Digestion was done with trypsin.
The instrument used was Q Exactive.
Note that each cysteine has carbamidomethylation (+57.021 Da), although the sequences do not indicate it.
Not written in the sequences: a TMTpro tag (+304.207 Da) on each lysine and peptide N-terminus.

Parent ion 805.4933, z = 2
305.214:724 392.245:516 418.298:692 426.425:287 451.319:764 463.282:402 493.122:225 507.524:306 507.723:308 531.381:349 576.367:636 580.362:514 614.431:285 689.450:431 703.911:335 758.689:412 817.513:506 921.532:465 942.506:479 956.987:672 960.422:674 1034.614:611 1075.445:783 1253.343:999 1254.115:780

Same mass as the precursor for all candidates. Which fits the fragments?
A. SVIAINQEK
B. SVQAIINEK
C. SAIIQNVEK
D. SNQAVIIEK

Best fit: C
The matched b and y ions number 3 for A, 3 for B, 9 for C and 3 for D.

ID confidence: 99%
Annotation: 451.319: y1 +K; 580.362: y2 +E; 921.532: y5 +QNV; 1034.614: y6 +I; 392.245: b1 +S; 463.282: b2 +A; 576.367: b3 +I; 689.450: b4 +I; 817.513: b5 +Q; 305.214: intact tag